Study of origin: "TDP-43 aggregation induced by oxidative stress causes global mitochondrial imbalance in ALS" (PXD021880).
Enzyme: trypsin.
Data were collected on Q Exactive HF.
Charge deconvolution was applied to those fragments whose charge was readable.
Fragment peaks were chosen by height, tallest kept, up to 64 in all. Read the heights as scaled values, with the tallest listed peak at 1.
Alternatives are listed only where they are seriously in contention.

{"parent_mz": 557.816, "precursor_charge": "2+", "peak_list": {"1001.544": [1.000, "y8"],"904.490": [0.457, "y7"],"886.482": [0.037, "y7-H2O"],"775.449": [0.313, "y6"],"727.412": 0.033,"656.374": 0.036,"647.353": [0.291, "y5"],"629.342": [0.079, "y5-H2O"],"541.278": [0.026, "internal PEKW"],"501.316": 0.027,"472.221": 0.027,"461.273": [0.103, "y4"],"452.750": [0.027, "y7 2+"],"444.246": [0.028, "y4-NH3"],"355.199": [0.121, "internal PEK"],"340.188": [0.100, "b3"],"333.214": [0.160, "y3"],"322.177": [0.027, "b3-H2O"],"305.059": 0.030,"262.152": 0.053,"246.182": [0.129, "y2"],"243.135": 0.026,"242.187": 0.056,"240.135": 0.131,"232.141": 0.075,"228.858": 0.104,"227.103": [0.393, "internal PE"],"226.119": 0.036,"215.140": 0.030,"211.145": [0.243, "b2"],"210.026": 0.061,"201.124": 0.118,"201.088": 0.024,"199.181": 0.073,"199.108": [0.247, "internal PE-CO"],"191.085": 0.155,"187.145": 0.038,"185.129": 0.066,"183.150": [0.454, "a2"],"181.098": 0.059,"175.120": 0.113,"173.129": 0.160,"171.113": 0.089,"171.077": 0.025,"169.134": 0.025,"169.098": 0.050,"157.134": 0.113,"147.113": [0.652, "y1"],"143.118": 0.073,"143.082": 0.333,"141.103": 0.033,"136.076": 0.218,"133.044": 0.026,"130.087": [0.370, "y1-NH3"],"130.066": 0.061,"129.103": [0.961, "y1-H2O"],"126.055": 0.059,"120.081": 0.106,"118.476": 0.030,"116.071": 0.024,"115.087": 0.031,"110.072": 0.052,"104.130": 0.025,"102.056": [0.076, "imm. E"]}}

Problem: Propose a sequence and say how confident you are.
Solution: LPEKWQSVK
Estimated confidence: firm, 99%